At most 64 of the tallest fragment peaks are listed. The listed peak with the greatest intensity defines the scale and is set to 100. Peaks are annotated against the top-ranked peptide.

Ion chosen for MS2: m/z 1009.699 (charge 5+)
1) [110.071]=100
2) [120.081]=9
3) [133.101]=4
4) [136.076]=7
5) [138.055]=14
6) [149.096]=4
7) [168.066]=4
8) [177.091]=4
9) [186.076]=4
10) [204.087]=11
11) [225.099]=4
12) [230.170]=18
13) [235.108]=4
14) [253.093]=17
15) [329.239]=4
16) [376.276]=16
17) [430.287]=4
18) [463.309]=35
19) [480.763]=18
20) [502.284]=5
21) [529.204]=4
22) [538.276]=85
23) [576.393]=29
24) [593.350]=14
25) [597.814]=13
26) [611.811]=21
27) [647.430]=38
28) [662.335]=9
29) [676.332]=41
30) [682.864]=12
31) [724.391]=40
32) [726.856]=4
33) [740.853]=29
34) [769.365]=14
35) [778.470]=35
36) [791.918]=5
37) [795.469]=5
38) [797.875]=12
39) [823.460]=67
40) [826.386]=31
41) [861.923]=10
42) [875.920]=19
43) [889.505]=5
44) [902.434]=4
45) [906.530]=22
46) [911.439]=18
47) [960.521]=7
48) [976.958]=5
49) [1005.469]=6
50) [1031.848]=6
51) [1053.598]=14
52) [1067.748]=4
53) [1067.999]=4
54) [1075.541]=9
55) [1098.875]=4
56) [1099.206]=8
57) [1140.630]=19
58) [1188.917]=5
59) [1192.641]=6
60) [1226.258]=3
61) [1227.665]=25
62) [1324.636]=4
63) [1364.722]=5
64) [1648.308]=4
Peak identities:
ion	m/z
immonium H	110.071
b7 2+	538.276
b5	823.460
b9 2+	676.332
b4	724.391
y4	647.430
y5	778.470
y2	463.309
b13 2+	826.386
y3	576.393
b10 2+	740.853
y9	1227.665
y6	906.530
b8 2+	611.811
y8	1140.630
b14 2+	875.920
whole tag	230.170
b15 2+	911.439
b6 2+	480.763
internal-HD	253.093
y1	376.276
y7	1053.598
b3	593.350
b11 2+	769.365
b12 2+	797.875
y10 2+	682.864
immonium F	120.081
b7	1075.541
y25 3+ 13C	1099.206
immonium Y	136.076
b6	960.521
y17 2+	1192.641
b17 2+	1005.469
a5	795.469
y29 3+	1188.917
b16 2+	976.958
y10	1364.722
y6-NH3	889.505
y12 2+	791.918
internal-HS	225.099
b1	329.239
y25 3+	1098.875
internal-HDFE	529.204
internal-SF	235.108
b2	430.287
b15-H2O 2+	902.434
Possible peptides:
  [TMT6plex]-VTYMVHDFEEGGGVAMGMYNQDK[TMT6plex]SIEDFAHSSFQMALSK[TMT6plex] | confident
Molecular formula: C214[13C]12H342N51[15N]3O68S4; Calculated monoisotopic mass: 5043.4160 Da; Cleavages seen: 29 of 38; Source protein: Isocitrate dehydrogenase [NADP] cytoplasmic (Idh1, O88844); Residues: 165-203; Taxon: Mus musculus; Observed mass: 5043.459 Da

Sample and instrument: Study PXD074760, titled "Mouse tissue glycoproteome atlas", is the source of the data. The sample was prepared from Mus musculus. Sample conditions: strain: C57BL/6N; material: small intestine; extract: glycopeptide enriched (ZIC-HILIC); sex: 5 male and 5 female mice plus pooled reference in one TMT set. Protease used: trypsin. Acquired on Orbitrap Exploris 240 with HCD.